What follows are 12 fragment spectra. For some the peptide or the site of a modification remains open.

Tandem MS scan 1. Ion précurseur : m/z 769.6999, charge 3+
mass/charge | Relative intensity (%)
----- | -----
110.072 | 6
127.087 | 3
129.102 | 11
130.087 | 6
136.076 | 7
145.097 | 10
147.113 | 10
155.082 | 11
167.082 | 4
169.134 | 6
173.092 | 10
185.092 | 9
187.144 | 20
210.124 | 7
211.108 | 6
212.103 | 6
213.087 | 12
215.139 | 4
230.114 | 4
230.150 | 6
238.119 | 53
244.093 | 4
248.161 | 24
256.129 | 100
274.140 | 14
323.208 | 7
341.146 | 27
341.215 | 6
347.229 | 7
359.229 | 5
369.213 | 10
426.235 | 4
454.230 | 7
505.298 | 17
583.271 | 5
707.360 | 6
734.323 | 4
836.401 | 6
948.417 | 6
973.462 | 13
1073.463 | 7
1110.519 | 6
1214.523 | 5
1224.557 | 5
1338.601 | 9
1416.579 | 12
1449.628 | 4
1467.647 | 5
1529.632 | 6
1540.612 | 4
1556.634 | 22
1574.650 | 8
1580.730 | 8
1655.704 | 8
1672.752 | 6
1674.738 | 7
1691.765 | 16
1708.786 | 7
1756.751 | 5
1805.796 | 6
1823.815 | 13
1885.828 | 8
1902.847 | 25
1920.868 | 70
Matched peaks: 147.113 is y1, 248.161 is y2, 347.229 is y3, 505.298 is y5, 707.360 is y7, 836.401 is y8, 973.462 is y9, 1110.519 is y10, 1224.557 is y11, 1338.601 is y12, 1467.647 is y13, 734.323 is y13++, 1580.730 is y14, 1708.786 is y15, 1823.815 is y16, 1920.868 is y17, 173.092 is b2, 274.140 is b3, 129.102 is y1-H2O, 130.087 is y1-NH3, 230.150 is y2-H2O, 1449.628 is y13-H2O, 1691.765 is y15-NH3, 1805.796 is y16-H2O, 1902.847 is y17-H2O, 155.082 is b2-H2O, 256.129 is b3-H2O, 369.213 is b4-H2O, 145.097 is a2, 185.092 is internal PD-CO, 187.144 is internal TL-CO, 213.087 is internal PD, 215.139 is internal TL, 244.093 is internal DQ, 341.146 is internal PDQ, 454.230 is internal LPDQ, 583.271 is internal PDQLE, 110.072 is immonium H
Candidate: ATTLPDQLENNHHESN(deam)GTVTK 0.98

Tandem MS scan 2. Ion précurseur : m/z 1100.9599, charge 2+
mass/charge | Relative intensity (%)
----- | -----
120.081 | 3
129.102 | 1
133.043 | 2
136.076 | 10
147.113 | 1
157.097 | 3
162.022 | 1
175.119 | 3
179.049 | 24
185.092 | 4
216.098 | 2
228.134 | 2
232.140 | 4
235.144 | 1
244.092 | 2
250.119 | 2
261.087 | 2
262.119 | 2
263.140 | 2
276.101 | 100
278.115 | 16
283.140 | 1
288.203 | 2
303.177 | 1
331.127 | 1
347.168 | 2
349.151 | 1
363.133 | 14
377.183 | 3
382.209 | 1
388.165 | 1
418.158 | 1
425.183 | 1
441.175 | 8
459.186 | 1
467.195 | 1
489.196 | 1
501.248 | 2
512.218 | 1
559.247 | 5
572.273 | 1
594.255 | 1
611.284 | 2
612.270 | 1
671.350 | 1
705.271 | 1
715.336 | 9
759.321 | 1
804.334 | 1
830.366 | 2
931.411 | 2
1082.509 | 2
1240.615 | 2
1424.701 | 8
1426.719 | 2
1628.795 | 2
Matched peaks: 179.049 is y1, 276.101 is y2, 363.133 is y3, 278.115 is b2, 441.175 is b3, 611.284 is b5, 261.087 is b2-NH3, 594.255 is b5-NH3, 250.119 is a2, 157.097 is internal SP-CO, 185.092 is internal SP, 216.098 is internal NE-CO, 235.144 is internal YV-CO, 244.092 is internal NE, 262.119 is internal NF, 263.140 is internal YV, 331.127 is internal SNE, 349.151 is internal NFS, 377.183 is internal NYV, 418.158 is internal SSNE, 425.183 is internal YNF, 120.081 is immonium F, 133.043 is immonium C(cam), 136.076 is immonium Y
Candidate: YNYVASSNESEAVYNFSPC(cam) 0.90

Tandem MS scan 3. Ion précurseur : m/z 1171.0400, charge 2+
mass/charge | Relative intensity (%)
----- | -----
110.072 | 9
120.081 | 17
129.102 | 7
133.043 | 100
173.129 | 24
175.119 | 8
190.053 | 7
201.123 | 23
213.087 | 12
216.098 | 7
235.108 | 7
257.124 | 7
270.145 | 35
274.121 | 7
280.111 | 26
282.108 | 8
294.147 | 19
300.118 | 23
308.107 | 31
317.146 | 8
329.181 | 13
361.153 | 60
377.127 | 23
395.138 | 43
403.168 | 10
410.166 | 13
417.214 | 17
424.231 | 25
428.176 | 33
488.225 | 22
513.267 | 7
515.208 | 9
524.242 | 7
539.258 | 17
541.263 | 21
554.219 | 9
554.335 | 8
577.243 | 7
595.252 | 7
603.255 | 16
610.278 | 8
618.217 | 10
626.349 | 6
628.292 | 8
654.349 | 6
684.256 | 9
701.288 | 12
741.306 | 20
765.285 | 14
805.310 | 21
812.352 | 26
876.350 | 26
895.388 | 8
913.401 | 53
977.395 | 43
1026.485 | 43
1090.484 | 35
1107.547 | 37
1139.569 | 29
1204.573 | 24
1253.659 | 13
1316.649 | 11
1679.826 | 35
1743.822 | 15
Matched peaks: 294.147 is y2, 488.225 is y4, 603.255 is y5, 805.310 is y7, 876.350 is y8, 977.395 is y9, 1090.484 is y10, 1316.649 is y12, 1743.822 is y16, 201.123 is b2, 361.153 is b3, 595.252 is b5, 129.102 is y1-H2O, 424.231 is y4-CH4SO, 539.258 is y5-CH4SO, 812.352 is y8-CH4SO, 913.401 is y9-CH4SO, 1026.485 is y10-CH4SO, 1139.569 is y11-CH4SO, 1679.826 is y16-CH4SO, 577.243 is b5-H2O, 173.129 is a2, 282.108 is internal SPD-H2O, 300.118 is internal SPD, 329.181 is internal SQL, 377.127 is internal C(cam)FS-H2O, 395.138 is internal C(cam)FS, 428.176 is internal PDSQ, 541.263 is internal PDSQL, 654.349 is internal PDSQLL, 110.072 is immonium H, 120.081 is immonium F, 133.043 is immonium C(cam)
Candidate: SLC(cam)FSPDSQLLLTASDDGHM(ox)K picked at isotope +3 0.99

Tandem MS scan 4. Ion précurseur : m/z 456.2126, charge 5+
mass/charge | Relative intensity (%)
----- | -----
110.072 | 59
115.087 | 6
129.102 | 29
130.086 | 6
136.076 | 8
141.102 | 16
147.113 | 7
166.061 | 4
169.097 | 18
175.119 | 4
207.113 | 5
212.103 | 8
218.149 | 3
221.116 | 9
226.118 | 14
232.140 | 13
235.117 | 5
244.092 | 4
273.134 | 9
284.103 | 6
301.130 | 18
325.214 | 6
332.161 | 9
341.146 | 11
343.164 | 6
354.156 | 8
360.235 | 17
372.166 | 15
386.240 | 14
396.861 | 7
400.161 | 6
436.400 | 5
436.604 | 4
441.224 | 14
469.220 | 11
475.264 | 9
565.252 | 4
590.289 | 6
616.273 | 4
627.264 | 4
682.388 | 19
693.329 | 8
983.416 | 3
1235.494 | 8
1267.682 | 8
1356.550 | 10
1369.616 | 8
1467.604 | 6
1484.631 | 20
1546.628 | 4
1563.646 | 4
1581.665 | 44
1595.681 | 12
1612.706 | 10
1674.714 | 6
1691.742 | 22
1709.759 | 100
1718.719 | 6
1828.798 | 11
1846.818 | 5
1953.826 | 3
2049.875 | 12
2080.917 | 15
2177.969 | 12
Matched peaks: no ion series assigned
Candidate: no confident match

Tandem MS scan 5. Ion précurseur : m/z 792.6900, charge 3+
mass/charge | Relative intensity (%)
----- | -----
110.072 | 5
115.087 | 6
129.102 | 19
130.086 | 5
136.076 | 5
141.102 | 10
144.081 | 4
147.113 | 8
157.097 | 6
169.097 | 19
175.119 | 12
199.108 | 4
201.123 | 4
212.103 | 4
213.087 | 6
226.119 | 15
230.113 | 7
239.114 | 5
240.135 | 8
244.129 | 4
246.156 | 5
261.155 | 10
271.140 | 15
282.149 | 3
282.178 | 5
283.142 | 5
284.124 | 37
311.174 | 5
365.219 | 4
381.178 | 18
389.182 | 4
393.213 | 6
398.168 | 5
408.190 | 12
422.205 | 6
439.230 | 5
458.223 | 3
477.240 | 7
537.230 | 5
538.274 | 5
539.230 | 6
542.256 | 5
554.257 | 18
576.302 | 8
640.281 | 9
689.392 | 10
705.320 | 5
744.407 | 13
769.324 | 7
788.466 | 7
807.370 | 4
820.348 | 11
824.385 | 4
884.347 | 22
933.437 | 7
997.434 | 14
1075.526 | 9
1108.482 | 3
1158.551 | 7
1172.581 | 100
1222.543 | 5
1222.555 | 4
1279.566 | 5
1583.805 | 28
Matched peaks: 147.113 is y1, 261.155 is y2, 408.190 is y3, 539.230 is y4, 640.281 is y5, 769.324 is y6, 884.347 is y7, 997.434 is y8, 1222.543 is y10, 1279.566 is y11, 157.097 is b2, 271.140 is b3, 439.230 is b5, 554.257 is b6, 130.086 is y1-NH3, 244.129 is y2-NH3, 705.320 is y6-CH4SO, 820.348 is y7-CH4SO, 933.437 is y8-CH4SO, 1158.551 is y10-CH4SO, 422.205 is b5-NH3, 537.230 is b6-NH3, 129.102 is a2, 283.142 is internal NPA, 284.124 is internal PAD, 381.178 is internal PADP, 398.168 is internal NPAD
Candidate: VGNPADPTTQN(deam)GPQIDETMM(ox)NK picked at isotope +1 0.85

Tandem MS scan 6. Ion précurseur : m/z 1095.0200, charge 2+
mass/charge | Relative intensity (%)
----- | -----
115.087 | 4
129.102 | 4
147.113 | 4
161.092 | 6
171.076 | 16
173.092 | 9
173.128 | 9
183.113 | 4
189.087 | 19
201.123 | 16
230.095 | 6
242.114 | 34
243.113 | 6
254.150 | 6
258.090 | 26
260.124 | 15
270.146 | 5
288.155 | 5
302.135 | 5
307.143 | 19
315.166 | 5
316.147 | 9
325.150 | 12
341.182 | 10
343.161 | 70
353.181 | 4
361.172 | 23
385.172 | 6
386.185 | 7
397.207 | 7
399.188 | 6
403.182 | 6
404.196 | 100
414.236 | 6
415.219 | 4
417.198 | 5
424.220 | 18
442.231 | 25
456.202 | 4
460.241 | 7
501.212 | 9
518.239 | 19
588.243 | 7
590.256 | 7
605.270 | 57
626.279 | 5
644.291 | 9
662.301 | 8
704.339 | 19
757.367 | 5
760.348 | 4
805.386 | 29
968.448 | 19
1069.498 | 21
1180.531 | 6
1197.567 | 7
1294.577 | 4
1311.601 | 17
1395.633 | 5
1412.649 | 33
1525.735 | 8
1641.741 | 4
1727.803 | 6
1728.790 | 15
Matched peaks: 147.113 is y1, 307.143 is y2, 404.196 is y3, 518.239 is y4, 605.270 is y5, 704.339 is y6, 805.386 is y7, 968.448 is y8, 1069.498 is y9, 1197.567 is y10, 1311.601 is y11, 1412.649 is y12, 1525.735 is y13, 1727.803 is y15, 189.087 is b2, 260.124 is b3, 361.172 is b4, 460.241 is b5, 662.301 is b7, 129.102 is y1-H2O, 386.185 is y3-H2O, 501.212 is y4-NH3, 588.243 is y5-NH3, 1180.531 is y10-NH3, 1294.577 is y11-NH3, 1395.633 is y12-NH3, 171.076 is b2-H2O, 242.114 is b3-H2O, 343.161 is b4-H2O, 442.231 is b5-H2O, 644.291 is b7-H2O, 757.367 is b8-H2O, 161.092 is a2, 173.092 is internal AT, 173.128 is internal TV-CO, 183.113 is internal TV-H2O, 201.123 is internal TV, 230.095 is internal PC(cam)-CO, 258.090 is internal PC(cam), 270.146 is internal TVS-H2O, 288.155 is internal TVS, 302.135 is internal VSD, 403.182 is internal TVSD, 415.219 is internal VSDI, 417.198 is internal SDIT
Candidate: TSATVSDITNQTYTVSNPC(cam)K picked at isotope +2 0.99

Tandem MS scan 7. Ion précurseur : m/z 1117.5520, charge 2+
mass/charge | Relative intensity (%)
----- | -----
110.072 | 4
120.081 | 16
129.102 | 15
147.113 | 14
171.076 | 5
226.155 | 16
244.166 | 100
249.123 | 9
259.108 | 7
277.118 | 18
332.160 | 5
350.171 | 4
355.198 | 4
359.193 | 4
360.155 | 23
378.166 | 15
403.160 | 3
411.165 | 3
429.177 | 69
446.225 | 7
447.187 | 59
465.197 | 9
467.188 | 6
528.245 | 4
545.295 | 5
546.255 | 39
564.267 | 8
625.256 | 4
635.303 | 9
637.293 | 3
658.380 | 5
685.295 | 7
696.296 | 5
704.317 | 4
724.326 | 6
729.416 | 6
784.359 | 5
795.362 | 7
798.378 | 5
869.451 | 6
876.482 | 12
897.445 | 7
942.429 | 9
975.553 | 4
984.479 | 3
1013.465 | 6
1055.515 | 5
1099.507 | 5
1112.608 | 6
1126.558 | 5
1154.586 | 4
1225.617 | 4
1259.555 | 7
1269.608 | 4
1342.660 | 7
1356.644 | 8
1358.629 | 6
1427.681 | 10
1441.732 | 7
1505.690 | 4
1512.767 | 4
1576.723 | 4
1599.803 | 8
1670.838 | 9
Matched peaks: 147.113 is y1, 244.166 is y2, 359.193 is y3, 446.225 is y4, 545.295 is y5, 658.380 is y6, 729.416 is y7, 876.482 is y8, 975.553 is y9, 1112.608 is y10, 1342.660 is y12, 1441.732 is y13, 1512.767 is y14, 1599.803 is y15, 1670.838 is y16, 277.118 is b2, 378.166 is b3, 465.197 is b4, 564.267 is b5, 635.303 is b6, 1259.555 is b12, 1358.629 is b13, 1505.690 is b14, 1576.723 is b15, 129.102 is y1-H2O, 226.155 is y2-H2O, 259.108 is b2-H2O, 360.155 is b3-H2O, 447.187 is b4-H2O, 546.255 is b5-H2O, 249.123 is a2, 350.171 is a3, 467.188 is internal VDDH, 110.072 is immonium H, 120.081 is immonium F
Candidate: (fo)-TFTSVASAVDDHVFALVSDPK 0.90

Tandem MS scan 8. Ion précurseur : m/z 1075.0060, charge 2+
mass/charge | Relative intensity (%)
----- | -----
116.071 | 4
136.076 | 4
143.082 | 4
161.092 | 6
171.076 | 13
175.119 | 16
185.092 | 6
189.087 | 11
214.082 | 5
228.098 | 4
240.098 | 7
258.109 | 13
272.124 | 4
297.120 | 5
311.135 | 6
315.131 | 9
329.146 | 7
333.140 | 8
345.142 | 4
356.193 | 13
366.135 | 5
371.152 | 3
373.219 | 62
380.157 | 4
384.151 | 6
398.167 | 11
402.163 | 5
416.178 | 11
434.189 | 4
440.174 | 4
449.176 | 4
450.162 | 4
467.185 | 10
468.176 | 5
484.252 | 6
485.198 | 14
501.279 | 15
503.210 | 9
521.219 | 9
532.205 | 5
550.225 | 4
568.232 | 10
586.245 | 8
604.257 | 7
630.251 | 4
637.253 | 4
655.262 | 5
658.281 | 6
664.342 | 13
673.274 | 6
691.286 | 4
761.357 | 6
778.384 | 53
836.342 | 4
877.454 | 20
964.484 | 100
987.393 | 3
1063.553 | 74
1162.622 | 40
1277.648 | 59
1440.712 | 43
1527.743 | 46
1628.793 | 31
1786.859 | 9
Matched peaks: 175.119 is y1, 373.219 is y3, 501.279 is y4, 664.342 is y5, 778.384 is y6, 877.454 is y7, 964.484 is y8, 1063.553 is y9, 1162.622 is y10, 1277.648 is y11, 1440.712 is y12, 1527.743 is y13, 1628.793 is y14, 1786.859 is y16, 189.087 is b2, 521.219 is b6, 987.393 is b10, 356.193 is y3-NH3, 484.252 is y4-NH3, 761.357 is y6-NH3, 171.076 is b2-H2O, 258.109 is b3-H2O, 345.142 is b4-H2O, 402.163 is b5-H2O, 503.210 is b6-H2O, 604.257 is b7-H2O, 691.286 is b8-H2O, 161.092 is a2, 333.140 is internal TSSG, 136.076 is immonium Y
Candidate: STSSGTTSYDVVSVNYQPTR 0.99

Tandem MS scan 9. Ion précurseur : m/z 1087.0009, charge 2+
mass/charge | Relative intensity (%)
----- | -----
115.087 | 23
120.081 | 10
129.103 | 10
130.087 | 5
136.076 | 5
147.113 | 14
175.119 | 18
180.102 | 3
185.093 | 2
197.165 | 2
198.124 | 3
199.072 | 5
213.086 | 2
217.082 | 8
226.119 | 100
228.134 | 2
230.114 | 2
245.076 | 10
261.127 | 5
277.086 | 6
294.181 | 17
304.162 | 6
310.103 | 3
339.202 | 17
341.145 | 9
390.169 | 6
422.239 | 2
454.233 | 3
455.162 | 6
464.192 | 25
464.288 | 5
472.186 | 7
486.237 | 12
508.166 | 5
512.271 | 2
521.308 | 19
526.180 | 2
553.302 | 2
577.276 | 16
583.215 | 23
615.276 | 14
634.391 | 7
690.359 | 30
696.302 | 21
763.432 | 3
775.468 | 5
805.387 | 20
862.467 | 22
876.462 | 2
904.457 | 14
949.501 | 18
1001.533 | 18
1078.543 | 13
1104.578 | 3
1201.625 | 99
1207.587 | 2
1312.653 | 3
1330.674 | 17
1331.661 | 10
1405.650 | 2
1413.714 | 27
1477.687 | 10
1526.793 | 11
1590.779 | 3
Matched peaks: 175.119 is y1, 304.162 is y2, 464.192 is y3, 577.276 is y4, 690.359 is y5, 805.387 is y6, 904.457 is y7, 1104.578 is y9, 1201.625 is y10, 1330.674 is y11, 1590.779 is y13, 455.162 is b4, 583.215 is b5, 696.302 is b6, 1312.653 is y11-H2O, 1526.793 is y13-CH4SO, 339.202 is internal PQL, 341.145 is internal DPQ, 390.169 is internal LM(ox)E, 454.233 is internal DPQL, 486.237 is internal PQLM(ox), 512.271 is internal PSIVD
Candidate: C(pyrocam)VDPQLM(ox)EPSIVDIIC(cam)ER 0.70

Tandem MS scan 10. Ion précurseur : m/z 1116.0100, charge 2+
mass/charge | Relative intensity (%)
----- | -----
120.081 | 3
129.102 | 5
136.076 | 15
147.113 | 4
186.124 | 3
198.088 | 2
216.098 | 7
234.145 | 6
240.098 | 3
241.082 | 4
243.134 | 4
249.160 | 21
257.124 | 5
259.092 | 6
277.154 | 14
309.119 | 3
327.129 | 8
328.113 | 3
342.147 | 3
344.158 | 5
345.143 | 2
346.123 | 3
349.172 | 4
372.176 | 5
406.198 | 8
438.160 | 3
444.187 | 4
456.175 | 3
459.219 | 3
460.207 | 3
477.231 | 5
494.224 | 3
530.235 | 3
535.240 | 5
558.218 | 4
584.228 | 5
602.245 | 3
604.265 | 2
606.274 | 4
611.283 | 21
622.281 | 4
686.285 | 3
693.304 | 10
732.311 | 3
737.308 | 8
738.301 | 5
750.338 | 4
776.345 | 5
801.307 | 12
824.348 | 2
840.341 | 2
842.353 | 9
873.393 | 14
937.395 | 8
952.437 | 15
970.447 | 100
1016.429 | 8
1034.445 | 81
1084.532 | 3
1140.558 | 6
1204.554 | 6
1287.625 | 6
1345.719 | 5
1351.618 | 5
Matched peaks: 147.113 is y1, 234.145 is y2, 349.172 is y3, 477.231 is y4, 606.274 is y5, 693.304 is y6, 840.341 is y7, 937.395 is y8, 1034.445 is y9, 1204.554 is y11, 1351.618 is y12, 277.154 is b2, 406.198 is b3, 535.240 is b4, 750.338 is b6, 129.102 is y1-H2O, 459.219 is y4-H2O, 460.207 is y4-NH3, 776.345 is y7-CH4SO, 873.393 is y8-CH4SO, 970.447 is y9-CH4SO, 1016.429 is y9-H2O, 1140.558 is y11-CH4SO, 1287.625 is y12-CH4SO, 604.265 is b5-H2O, 249.160 is a2, 198.088 is internal SQ-H2O, 216.098 is internal SQ, 241.082 is internal EE-H2O, 243.134 is internal IE, 257.124 is internal QQ, 259.092 is internal EE, 327.129 is internal ESQ-H2O, 328.113 is internal EES-H2O, 342.147 is internal PPM(ox), 344.158 is internal SQQ, 345.143 is internal ESQ, 346.123 is internal EES, 372.176 is internal IEE, 686.285 is internal PPM(ox)SEQ, 120.081 is immonium F, 136.076 is immonium Y
Candidate: YIEESQQFGLPPM(ox)SEQDSK picked at isotope +2 0.98

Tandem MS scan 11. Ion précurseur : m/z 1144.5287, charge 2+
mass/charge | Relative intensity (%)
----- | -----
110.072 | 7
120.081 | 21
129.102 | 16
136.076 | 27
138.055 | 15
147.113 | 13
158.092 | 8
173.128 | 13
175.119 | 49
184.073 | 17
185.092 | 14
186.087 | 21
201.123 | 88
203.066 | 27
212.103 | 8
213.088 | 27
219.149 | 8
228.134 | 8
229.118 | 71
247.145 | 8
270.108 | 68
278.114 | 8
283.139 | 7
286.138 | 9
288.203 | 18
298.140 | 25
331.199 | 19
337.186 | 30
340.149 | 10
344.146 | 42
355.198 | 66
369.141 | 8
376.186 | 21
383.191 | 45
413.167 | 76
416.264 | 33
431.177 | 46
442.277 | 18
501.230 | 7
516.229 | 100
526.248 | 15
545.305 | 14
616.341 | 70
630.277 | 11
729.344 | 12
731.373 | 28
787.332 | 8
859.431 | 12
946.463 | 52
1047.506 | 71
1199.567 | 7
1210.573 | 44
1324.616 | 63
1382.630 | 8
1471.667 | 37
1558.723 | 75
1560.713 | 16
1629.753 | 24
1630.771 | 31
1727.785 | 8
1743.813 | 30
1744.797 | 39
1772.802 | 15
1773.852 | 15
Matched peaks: 175.119 is y1, 288.203 is y2, 416.264 is y3, 545.305 is y4, 616.341 is y5, 731.373 is y6, 859.431 is y7, 946.463 is y8, 1047.506 is y9, 1210.573 is y10, 1324.616 is y11, 1471.667 is y12, 1558.723 is y13, 1629.753 is y14, 1743.813 is y15, 229.118 is b2, 344.146 is b3, 431.177 is b4, 729.344 is b7, 158.092 is y1-NH3, 413.167 is b4-H2O, 526.248 is b5-H2O, 201.123 is a2, 186.087 is internal NA, 203.066 is internal DS, 228.134 is internal IN, 278.114 is internal NY, 120.081 is immonium F, 136.076 is immonium Y
Candidate: DIDSINASFNYTSQDAEQLR picked at isotope +1 0.99

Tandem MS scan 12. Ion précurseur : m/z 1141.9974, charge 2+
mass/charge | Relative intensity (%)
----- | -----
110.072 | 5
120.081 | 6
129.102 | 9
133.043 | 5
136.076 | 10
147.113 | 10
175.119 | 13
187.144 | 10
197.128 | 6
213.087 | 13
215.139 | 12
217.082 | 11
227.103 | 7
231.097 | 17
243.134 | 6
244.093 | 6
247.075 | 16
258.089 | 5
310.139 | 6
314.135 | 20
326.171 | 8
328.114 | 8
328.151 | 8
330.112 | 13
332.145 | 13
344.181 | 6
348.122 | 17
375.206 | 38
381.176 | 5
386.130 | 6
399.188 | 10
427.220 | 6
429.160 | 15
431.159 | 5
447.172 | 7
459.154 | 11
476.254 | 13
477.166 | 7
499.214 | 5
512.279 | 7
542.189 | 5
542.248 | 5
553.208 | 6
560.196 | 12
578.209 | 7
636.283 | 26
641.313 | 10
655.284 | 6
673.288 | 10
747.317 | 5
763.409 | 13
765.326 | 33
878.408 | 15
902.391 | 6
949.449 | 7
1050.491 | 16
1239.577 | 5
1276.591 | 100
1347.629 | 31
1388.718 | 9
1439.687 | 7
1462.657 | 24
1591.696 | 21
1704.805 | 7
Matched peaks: 147.113 is y1, 375.206 is y3, 476.254 is y4, 636.283 is y5, 765.326 is y6, 878.408 is y7, 949.449 is y8, 1050.491 is y9, 1276.591 is y11, 1347.629 is y12, 1462.657 is y13, 1591.696 is y14, 247.075 is b2, 348.122 is b3, 477.166 is b4, 578.209 is b5, 129.102 is y1-H2O, 747.317 is y6-H2O, 330.112 is b3-H2O, 459.154 is b4-H2O, 560.196 is b5-H2O, 673.288 is b6-H2O, 187.144 is internal TL-CO, 197.128 is internal TL-H2O, 213.087 is internal TE-H2O, 215.139 is internal TL, 217.082 is internal DT, 227.103 is internal PE, 231.097 is internal TE, 243.134 is internal LE, 310.139 is internal PET-H2O, 314.135 is internal TET-H2O, 326.171 is internal ETL-H2O, 328.151 is internal PET, 332.145 is internal TET, 344.181 is internal ETL, 399.188 is internal APET, 447.172 is internal DTET, 641.313 is internal PETAIE, 133.043 is immonium C(cam)
Candidate: MDTETLEDAPETAIEC(cam)TPMK picked at isotope +1 0.99

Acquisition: The study covers Spodoptera frugiperda and Trichoplusia ni. Protease for the digest: trypsin. Where isotope peaks gave a fragment's charge, it was converted to its singly charged m/z.